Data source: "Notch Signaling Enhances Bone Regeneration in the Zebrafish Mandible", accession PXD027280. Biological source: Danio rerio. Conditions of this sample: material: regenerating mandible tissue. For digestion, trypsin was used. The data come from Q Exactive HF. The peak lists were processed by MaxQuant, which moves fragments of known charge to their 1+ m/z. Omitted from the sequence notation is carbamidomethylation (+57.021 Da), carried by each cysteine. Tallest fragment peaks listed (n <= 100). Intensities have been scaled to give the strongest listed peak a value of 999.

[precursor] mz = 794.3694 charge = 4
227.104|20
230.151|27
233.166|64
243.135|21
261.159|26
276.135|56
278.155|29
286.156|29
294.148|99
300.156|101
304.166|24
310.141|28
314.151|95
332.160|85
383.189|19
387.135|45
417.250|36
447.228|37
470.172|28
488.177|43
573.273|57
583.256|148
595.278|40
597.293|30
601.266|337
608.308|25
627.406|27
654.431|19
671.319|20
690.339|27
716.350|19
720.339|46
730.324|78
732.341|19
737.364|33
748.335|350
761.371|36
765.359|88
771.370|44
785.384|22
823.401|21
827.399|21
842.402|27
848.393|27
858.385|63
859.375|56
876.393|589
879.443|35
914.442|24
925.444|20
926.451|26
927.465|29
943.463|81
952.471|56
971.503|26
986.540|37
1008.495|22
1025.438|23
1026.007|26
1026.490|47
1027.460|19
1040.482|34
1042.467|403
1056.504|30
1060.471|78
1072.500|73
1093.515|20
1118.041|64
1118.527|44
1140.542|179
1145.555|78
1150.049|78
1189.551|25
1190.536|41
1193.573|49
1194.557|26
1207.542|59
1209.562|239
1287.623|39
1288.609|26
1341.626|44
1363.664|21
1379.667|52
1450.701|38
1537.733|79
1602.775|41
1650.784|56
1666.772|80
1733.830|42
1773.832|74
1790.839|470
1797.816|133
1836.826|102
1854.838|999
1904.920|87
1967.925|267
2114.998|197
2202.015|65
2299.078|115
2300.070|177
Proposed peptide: CPETLFQPSFIGMESAGIHETAYNSIM(ox)K
How sure: 0.98
Elemental formula: C139H212N34O45S3
Monoisotopic mass: 3173.4508 Da
Intensity explained: 78%
Bonds covered: 21 of 27
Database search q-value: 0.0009
Precursor neutral mass: 3173.448 Da
Assigned peaks: {"internal-PE": 227.104, "y(2)-CH4SO": 230.151, "internal-LF-CO": 233.166, "internal-LF": 261.159, "internal-FQ": 276.135, "y(2)": 294.148, "internal-PSF-H2O": 314.151, "internal-PSF": 332.160, "b(3)": 387.135, "b(4)-H2O": 470.172, "b(4)": 488.177, "a(5)": 573.273, "b(5)-H2O": 583.256, "b(5)": 601.266, "y(5)": 608.308, "y(12)++": 690.339, "a(6)": 720.339, "b(6)-H2O": 730.324, "b(6)": 748.335, "y(6)": 771.370, "y(7)": 842.402, "a(7)": 848.393, "b(7)-H2O": 858.385, "b(7)-NH3": 859.375, "b(7)": 876.393, "y(8)-H2O": 925.444, "y(8)": 943.463, "y(9)-CH4SO": 1008.495, "b(9)-H2O": 1042.467, "b(9)": 1060.471, "y(9)": 1072.500, "y(21)-CH4SO++": 1118.041, "y(10)-CH4SO": 1145.555, "y(21)++": 1150.049, "b(10)-H2O": 1189.551, "b(10)": 1207.542, "y(10)": 1209.562, "y(12)": 1379.667, "y(13)": 1450.701, "y(14)": 1537.733, "y(15)-CH4SO": 1602.775, "y(15)": 1666.772, "y(17)-CH4SO": 1790.839, "y(16)": 1797.816, "y(17)-H2O": 1836.826, "y(17)": 1854.838, "y(18)": 1967.925, "y(19)": 2114.998, "y(20)": 2202.015, "y(21)": 2299.078, "y(21) 13C": 2300.070}